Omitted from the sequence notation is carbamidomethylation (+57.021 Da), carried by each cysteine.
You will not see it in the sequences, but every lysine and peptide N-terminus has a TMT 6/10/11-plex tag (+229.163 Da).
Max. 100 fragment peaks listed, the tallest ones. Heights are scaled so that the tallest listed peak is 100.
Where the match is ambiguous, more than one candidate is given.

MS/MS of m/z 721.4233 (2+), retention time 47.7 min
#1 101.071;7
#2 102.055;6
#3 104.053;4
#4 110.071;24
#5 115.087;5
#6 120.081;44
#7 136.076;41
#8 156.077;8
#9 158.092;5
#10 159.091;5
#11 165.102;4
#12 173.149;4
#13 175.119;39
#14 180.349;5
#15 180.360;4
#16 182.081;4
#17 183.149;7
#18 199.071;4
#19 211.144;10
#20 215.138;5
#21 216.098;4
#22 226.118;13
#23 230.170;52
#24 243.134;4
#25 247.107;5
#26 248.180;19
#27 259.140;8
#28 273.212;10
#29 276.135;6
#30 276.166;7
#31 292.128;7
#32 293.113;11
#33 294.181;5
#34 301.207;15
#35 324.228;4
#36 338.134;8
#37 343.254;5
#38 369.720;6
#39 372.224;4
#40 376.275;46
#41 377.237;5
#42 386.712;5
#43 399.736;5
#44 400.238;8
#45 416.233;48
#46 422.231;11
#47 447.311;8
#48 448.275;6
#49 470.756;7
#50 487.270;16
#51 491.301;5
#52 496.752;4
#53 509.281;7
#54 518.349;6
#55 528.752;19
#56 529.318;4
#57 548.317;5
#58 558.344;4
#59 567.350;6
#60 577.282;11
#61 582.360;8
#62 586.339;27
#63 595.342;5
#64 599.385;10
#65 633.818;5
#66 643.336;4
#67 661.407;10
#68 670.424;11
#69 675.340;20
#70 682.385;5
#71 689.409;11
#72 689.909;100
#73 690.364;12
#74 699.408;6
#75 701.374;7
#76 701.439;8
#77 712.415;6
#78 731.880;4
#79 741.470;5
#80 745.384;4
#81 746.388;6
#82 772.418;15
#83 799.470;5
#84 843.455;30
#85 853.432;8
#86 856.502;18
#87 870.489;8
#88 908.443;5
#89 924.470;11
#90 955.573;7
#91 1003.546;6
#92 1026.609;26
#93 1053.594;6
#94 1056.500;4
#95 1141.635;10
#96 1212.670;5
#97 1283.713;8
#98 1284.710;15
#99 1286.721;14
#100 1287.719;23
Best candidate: ADAVWAPLITR
P(correct): 0.99
Close rivals: none
Molecular formula: C64[13C]4H109N16[15N]O17
Precursor mass error: +2.0 ppm
Order taken from the database: P7-L8
Labelled peaks:
158.092	y1-NH3
159.091	imm W
175.119	y1
230.170	whole tag
259.140	y2-NH3
273.212	a1
276.166	y2
301.207	b1
324.228	int PLI
372.224	y3-NH3
416.233	b2
487.270	b3
558.344	a4
582.360	y5-NH3
586.339	b4
599.385	y5
670.424	y6
712.415	prec-H2O^2
772.418	b5
843.455	b6
856.502	y7
955.573	y8
1026.609	y9
1053.594	b8
1141.635	y10

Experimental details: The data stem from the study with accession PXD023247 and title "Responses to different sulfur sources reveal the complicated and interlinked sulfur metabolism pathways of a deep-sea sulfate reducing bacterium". The sample analysed here came from Oceanidesulfovibrio marinus. Experimental condition: run type: fraction series; strain: CS1; material: cells. Digestion protease: trypsin. Mass spectrometer: Q Exactive Plus. Fragmentation method: HCD.